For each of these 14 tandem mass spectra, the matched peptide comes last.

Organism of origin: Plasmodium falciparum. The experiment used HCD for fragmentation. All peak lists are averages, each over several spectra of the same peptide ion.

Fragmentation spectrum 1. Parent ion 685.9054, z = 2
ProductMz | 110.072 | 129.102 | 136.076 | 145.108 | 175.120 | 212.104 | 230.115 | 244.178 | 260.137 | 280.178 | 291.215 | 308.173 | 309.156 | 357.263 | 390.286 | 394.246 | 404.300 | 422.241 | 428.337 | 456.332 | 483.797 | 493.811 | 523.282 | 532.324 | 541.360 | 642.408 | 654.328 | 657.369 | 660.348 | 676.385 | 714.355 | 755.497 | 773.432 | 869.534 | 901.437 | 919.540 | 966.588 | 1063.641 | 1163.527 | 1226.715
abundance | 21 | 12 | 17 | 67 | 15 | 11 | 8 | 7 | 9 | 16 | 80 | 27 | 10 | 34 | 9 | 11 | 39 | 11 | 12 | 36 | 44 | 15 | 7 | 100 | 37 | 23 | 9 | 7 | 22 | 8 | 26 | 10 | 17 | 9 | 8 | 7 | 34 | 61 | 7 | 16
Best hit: [iTRAQ4plex]-YPPNLTHIK[iTRAQ4plex]
Estimated probability: 99%
Calculated mass: 1369.7962 Da
Intensity explained: 71%
Bonds covered: 8 of 8
Ion assignments: y1 at 291.215, y2 at 404.300, y3 at 541.360, y4 at 642.408, y5 at 755.497, y6 at 869.534, y7 at 966.588, y7^2 at 483.797, y8 at 1063.641, y8^2 at 532.324, b1 at 308.173, a1 at 280.178, internal PN at 212.104, internal PPN at 309.156, internal PPNL at 422.241, internal PPNLT at 523.282, internal PPNLTH at 660.348, internal PNLTHI at 676.385, Imm-H at 110.072, Imm-Y at 136.076, cleaved tag at 145.108

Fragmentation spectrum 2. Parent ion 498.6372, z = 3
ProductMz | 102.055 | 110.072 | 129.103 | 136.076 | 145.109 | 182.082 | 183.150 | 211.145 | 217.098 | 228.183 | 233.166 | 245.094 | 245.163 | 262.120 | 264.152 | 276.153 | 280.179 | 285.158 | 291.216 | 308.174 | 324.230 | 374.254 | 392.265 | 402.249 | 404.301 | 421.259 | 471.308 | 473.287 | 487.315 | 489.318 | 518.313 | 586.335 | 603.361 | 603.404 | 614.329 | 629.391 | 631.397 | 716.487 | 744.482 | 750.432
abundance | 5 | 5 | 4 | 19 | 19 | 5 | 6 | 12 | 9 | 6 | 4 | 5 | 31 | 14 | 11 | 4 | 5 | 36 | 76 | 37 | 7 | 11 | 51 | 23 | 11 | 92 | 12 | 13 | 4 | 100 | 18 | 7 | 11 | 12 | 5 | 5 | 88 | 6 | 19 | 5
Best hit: [iTRAQ4plex]-YIPLIFNPTK[iTRAQ4plex]
Estimated probability: 99%
Calculated mass: 1492.8897 Da
Intensity explained: 81%
Bonds covered: 9 of 9
Ion assignments: y1 at 291.216, y2 at 392.265, y3 at 489.318, y3^2 at 245.163, y4 at 603.361, y5 at 750.432, b1 at 308.174, b2 at 421.259, b3 at 518.313, b4 at 631.397, b5 at 744.482, y2-H2O at 374.254, y3-H2O at 471.308, y4-NH3 at 586.335, a1 at 280.179, a4 at 603.404, a5 at 716.487, internal IP-CO at 183.150, internal IP at 211.145, internal FN at 262.120, internal IPL at 324.230, Imm-Y at 136.076, cleaved tag at 145.109

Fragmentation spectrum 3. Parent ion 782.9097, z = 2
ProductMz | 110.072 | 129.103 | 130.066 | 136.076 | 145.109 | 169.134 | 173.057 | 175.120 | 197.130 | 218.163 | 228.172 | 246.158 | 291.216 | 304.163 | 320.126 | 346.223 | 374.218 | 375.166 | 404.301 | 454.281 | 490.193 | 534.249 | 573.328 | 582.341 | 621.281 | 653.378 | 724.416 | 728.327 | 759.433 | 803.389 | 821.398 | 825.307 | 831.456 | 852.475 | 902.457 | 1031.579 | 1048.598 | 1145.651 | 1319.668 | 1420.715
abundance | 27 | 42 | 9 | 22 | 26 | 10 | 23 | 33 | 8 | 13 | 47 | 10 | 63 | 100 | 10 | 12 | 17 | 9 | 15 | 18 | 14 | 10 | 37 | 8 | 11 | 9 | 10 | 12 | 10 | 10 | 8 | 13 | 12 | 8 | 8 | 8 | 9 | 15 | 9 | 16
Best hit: [iTRAQ4plex]-TGAC[Carbamidomethyl]SLSVLIDER
Estimated probability: 99%
Calculated mass: 1563.8048 Da
Intensity explained: 38%
Bonds covered: 8 of 12
Ion assignments: y1 at 175.120, y2 at 304.163, y7 at 831.456, y9 at 1031.579, y12 at 1319.668, b1 at 246.158, b3 at 374.218, b4 at 534.249, b5 at 621.281, b7 at 821.398, b7-H2O at 803.389, b8-H2O at 902.457, a1 at 218.163, a3 at 346.223, cleaved tag at 145.109

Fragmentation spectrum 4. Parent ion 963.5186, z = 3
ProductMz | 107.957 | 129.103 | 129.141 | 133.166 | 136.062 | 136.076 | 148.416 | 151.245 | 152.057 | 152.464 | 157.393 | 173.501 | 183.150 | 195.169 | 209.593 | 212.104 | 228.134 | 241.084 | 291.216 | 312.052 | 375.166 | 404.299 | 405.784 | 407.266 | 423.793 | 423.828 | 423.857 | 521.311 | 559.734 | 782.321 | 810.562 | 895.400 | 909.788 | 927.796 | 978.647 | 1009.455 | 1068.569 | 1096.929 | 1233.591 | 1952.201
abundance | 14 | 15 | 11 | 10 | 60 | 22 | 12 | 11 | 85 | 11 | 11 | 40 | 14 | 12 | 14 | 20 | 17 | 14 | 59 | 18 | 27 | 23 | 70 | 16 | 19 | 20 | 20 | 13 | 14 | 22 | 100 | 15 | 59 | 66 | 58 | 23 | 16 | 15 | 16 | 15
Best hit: [iTRAQ4plex]-T[Phospho]NDNLINILSPNYVDPAPPIVLK[iTRAQ4plex]
Estimated probability: 90%
Calculated mass: 2887.5340 Da
Intensity explained: 40%
Bonds covered: 7 of 22
Ion assignments: y1 at 291.216, y2 at 404.299, y6 at 810.562, y6^2 at 405.784, y8 at 978.647, b5 at 782.321, b6 at 895.400, b7 at 1009.455, internal PNY at 375.166, internal PPIV at 407.266, Imm-Y at 136.076

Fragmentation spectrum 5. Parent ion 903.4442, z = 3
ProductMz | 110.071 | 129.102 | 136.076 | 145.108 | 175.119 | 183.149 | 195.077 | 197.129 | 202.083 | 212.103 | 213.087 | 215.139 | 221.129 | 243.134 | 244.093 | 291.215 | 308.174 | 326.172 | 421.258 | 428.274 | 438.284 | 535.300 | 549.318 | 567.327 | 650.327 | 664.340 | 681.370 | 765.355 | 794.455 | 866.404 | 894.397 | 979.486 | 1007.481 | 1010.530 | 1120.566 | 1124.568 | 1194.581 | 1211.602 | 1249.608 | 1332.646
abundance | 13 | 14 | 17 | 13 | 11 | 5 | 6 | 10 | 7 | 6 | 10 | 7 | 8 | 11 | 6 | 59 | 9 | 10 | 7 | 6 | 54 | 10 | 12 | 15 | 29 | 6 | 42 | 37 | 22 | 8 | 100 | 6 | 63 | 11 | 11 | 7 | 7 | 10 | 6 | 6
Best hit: [iTRAQ4plex]-YLNDDEILETFSNSEINEFK[iTRAQ4plex]
Estimated probability: 99%
Calculated mass: 2707.3108 Da
Intensity explained: 86%
Bonds covered: 17 of 19
Ion assignments: y1 at 291.215, y2 at 438.284, y3 at 567.327, y4 at 681.370, y5 at 794.455, y7 at 1010.530, y8 at 1124.568, y9 at 1211.602, b1 at 308.174, b2 at 421.258, b3 at 535.300, b4 at 650.327, b5 at 765.355, b6 at 894.397, b7 at 1007.481, b8 at 1120.566, b9 at 1249.608, y3-H2O at 549.318, y4-NH3 at 664.340, y9-NH3 at 1194.581, b10-H2O at 1332.646, a6 at 866.404, a7 at 979.486, internal SN at 202.083, internal EI-CO at 215.139, internal EI at 243.134, internal NE at 244.093, Imm-Y at 136.076, cleaved tag at 145.108

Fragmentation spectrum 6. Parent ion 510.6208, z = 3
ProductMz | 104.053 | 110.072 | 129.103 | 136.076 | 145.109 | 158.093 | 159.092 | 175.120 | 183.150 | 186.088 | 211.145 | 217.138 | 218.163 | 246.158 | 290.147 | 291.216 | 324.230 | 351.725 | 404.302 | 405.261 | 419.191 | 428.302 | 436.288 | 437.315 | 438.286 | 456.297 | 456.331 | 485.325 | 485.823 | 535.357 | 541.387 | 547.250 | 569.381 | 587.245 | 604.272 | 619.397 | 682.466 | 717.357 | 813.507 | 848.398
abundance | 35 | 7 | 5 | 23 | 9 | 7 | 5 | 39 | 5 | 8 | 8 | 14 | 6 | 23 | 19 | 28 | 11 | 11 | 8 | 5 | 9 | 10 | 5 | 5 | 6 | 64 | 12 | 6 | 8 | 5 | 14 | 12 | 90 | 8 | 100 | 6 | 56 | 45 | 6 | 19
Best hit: [iTRAQ4plex]-TPLLLMLGQEDR
Estimated probability: 99%
Calculated mass: 1528.8405 Da
Intensity explained: 80%
Bonds covered: 10 of 11
Ion assignments: y1 at 175.120, y2 at 290.147, y3 at 419.191, y4 at 547.250, y5 at 604.272, y6 at 717.357, y7 at 848.398, b1 at 246.158, b3 at 456.297, b4 at 569.381, b5 at 682.466, b6 at 813.507, y1-NH3 at 158.093, y5-NH3 at 587.245, b3-H2O at 438.286, a1 at 218.163, a3 at 428.302, a4 at 541.387, internal PL-CO at 183.150, internal GQ at 186.088, internal PL at 211.145, internal PLL at 324.230, internal PLLL at 437.315, Imm-M at 104.053, cleaved tag at 145.109

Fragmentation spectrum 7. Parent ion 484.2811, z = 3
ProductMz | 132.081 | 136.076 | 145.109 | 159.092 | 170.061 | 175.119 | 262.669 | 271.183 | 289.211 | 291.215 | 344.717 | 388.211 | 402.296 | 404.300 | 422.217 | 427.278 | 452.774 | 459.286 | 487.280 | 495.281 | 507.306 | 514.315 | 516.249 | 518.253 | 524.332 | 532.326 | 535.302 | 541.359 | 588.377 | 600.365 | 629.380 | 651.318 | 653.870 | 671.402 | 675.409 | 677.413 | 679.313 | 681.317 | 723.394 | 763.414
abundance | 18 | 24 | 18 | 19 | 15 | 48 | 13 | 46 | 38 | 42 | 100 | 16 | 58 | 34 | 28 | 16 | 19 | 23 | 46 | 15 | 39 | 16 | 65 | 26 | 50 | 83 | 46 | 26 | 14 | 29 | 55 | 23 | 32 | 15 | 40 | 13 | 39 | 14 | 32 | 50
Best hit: [iTRAQ4plex]-YNLIDFPLRR
Estimated probability: 99%
Calculated mass: 1449.8214 Da
Intensity explained: 40%
Bonds covered: 5 of 9
Ion assignments: y1 at 175.119, y4 at 541.359, y4^2 at 271.183, y5^2 at 344.717, b2 at 422.217, b3 at 535.302, b5 at 763.414, y3-NH3 at 427.278, y4-NH3 at 524.332, y4-NH3^2 at 262.669, y5-NH3 at 671.402, a3 at 507.306, internal FPLR at 514.315, Imm-Y at 136.076, cleaved tag at 145.109

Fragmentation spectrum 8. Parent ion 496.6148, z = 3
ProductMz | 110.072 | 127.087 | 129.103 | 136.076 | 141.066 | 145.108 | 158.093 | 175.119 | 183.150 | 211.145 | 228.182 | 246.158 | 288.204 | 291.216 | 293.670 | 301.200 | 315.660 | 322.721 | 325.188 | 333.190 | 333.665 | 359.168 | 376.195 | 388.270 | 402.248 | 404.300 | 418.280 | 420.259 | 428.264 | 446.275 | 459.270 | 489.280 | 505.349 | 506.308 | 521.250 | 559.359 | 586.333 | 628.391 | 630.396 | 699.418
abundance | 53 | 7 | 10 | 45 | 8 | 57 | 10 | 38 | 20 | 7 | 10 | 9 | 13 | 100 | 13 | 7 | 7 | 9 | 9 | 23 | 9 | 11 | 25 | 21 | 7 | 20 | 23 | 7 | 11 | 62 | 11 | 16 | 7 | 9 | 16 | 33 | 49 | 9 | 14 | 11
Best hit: [iTRAQ4plex]-TSILASANPINSR
Estimated probability: 99%
Calculated mass: 1486.8225 Da
Intensity explained: 53%
Bonds covered: 9 of 12
Ion assignments: y1 at 175.119, y3 at 376.195, y4 at 489.280, y5 at 586.333, y5^2 at 293.670, b1 at 246.158, b2 at 333.190, b3 at 446.275, b4 at 559.359, b5 at 630.396, y1-NH3 at 158.093, y3-NH3 at 359.168, b3-H2O at 428.264, b6-H2O at 699.418, a3 at 418.280, internal PI-CO at 183.150, internal PI at 211.145, internal NPI at 325.188, cleaved tag at 145.108

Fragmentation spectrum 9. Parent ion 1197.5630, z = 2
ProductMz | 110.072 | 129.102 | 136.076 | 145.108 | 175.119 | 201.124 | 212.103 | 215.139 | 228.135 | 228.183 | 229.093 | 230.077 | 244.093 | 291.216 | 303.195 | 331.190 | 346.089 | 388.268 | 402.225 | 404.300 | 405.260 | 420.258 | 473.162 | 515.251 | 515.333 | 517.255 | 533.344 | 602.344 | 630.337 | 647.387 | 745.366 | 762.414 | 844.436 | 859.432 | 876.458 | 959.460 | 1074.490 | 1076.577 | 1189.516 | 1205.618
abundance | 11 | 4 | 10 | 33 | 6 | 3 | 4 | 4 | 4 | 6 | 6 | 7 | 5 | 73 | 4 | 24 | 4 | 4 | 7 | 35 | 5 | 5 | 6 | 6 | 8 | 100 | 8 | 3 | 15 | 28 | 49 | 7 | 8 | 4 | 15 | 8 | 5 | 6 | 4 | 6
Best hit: [iTRAQ4plex]-WADIDVDDDESINDNEIK[iTRAQ4plex]
Estimated probability: 99%
Calculated mass: 2393.1114 Da
Intensity explained: 87%
Bonds covered: 16 of 17
Ion assignments: y1 at 291.216, y2 at 404.300, y3 at 533.344, y4 at 647.387, y5 at 762.414, y6 at 876.458, y8 at 1076.577, y9 at 1205.618, b1 at 331.190, b2 at 402.225, b3 at 517.255, b4 at 630.337, b5 at 745.366, b6 at 844.436, b7 at 959.460, b8 at 1074.490, b9 at 1189.516, y3-H2O at 515.333, y6-NH3 at 859.432, a1 at 303.195, a4 at 602.344, internal SI at 201.124, internal IN at 228.135, internal ND at 230.077, internal NE at 244.093, internal DDD at 346.089, internal NDNE at 473.162, cleaved tag at 145.108

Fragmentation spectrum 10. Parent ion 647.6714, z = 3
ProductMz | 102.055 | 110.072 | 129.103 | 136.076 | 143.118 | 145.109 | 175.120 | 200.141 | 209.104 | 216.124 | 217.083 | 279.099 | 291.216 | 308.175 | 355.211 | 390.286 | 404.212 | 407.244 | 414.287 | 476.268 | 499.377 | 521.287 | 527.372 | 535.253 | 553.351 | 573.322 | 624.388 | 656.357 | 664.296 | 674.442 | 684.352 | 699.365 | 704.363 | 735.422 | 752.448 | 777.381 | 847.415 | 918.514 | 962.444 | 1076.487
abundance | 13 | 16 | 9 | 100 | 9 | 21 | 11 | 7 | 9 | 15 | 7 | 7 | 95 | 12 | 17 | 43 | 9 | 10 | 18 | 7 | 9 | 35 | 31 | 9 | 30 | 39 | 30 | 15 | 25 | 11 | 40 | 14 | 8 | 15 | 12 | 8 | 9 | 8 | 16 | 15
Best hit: [iTRAQ4plex]-YVNYYDNIQAYVK[iTRAQ4plex]
Estimated probability: 99%
Calculated mass: 1939.9923 Da
Intensity explained: 62%
Bonds covered: 12 of 12
Ion assignments: y1 at 291.216, y2 at 390.286, y3 at 553.351, y4 at 624.388, y5 at 752.448, b1 at 308.175, b2 at 407.244, b3 at 521.287, b4 at 684.352, b5 at 847.415, b6 at 962.444, b7 at 1076.487, y5-NH3 at 735.422, a4 at 656.357, internal YD at 279.099, Imm-Y at 136.076, cleaved tag at 145.109

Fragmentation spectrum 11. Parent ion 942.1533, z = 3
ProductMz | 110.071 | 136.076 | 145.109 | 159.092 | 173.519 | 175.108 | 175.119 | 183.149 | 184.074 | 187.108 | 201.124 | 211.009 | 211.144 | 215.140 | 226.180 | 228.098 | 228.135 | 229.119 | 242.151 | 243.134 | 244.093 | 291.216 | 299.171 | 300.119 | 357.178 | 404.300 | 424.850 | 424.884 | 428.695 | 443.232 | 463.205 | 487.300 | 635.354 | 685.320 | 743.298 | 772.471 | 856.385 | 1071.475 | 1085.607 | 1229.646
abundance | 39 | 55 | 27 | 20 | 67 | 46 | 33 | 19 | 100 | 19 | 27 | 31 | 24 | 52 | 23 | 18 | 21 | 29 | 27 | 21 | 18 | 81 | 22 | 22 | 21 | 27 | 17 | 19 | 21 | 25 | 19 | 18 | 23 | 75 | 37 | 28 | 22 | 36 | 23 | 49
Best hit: [iTRAQ4plex]-YC[Carbamidomethyl]M[Oxidation]QLSQIQGLIGSVEEQLAQLR
Estimated probability: 90%
Calculated mass: 2823.4381 Da
Intensity explained: 25%
Bonds covered: 7 of 22
Ion assignments: y1 at 175.119, y4 at 487.300, y9 at 1085.607, y11 at 1229.646, b4 at 743.298, b5 at 856.385, b7 at 1071.475, internal IQG at 299.171, Imm-Y at 136.076, cleaved tag at 145.109

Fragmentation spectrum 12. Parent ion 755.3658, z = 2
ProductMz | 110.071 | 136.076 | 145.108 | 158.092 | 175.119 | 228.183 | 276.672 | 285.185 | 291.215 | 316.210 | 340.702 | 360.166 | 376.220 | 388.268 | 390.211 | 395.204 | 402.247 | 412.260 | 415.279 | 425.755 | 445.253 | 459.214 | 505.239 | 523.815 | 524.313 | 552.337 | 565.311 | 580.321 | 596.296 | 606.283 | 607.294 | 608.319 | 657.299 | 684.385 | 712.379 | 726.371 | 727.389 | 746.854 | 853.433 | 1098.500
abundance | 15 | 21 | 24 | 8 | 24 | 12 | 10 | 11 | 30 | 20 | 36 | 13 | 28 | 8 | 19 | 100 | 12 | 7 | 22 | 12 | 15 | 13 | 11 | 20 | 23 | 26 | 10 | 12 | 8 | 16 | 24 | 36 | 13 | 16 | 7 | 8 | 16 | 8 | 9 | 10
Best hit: [iTRAQ4plex]-YQGNFVFDGYR
Estimated probability: 90%
Calculated mass: 1508.7170 Da
Intensity explained: 33%
Bonds covered: 4 of 10
Ion assignments: y1 at 175.119, y3 at 395.204, y5 at 657.299, b4 at 607.294, b6 at 853.433, y1-NH3 at 158.092, b8-NH3 at 1098.500, precursor-NH3^2 at 746.854, Imm-Y at 136.076, cleaved tag at 145.108

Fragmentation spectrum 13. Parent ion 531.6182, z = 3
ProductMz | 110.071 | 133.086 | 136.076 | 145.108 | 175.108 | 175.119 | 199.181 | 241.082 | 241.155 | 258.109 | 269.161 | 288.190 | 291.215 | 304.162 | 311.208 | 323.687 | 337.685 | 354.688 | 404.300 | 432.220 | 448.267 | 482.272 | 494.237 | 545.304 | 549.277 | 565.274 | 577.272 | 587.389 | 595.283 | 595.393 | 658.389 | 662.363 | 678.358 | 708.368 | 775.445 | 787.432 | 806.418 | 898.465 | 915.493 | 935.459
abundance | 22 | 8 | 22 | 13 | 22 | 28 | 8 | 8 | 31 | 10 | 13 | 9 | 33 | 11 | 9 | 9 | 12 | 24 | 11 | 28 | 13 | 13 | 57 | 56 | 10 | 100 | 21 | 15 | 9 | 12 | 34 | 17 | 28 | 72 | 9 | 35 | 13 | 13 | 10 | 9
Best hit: [iTRAQ4plex]-YADALQEIIQER
Estimated probability: 99%
Calculated mass: 1591.8328 Da
Intensity explained: 53%
Bonds covered: 9 of 11
Ion assignments: y1 at 175.119, y2 at 304.162, y3 at 432.220, y4 at 545.304, y5 at 658.389, y6 at 787.432, y7 at 915.493, b3 at 494.237, b4 at 565.274, b5 at 678.358, b6 at 806.418, b7 at 935.459, y7-NH3 at 898.465, internal QE at 258.109, Imm-Y at 136.076, cleaved tag at 145.108

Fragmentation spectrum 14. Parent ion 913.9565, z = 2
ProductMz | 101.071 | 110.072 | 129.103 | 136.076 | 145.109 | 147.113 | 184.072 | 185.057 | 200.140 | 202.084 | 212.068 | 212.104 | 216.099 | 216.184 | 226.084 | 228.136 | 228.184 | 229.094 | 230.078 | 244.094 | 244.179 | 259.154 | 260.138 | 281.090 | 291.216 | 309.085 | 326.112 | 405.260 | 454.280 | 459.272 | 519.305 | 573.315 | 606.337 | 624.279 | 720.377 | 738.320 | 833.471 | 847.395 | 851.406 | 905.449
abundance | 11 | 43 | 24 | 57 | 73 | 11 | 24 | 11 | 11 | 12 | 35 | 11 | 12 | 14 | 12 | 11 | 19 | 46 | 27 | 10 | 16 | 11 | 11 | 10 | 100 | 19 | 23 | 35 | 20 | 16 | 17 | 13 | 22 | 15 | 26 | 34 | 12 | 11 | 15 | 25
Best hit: [iTRAQ4plex]-VTNNNC[Carbamidomethyl]FLNSNNK[iTRAQ4plex]
Estimated probability: 99%
Calculated mass: 1825.8985 Da
Intensity explained: 41%
Bonds covered: 10 of 12
Ion assignments: y1 at 291.216, y2 at 405.260, y3 at 519.305, y4 at 606.337, y5 at 720.377, y6 at 833.471, b1 at 244.179, b3 at 459.272, b4 at 573.315, b6 at 847.395, a1 at 216.184, precursor-NH3^2 at 905.449, cleaved tag at 145.109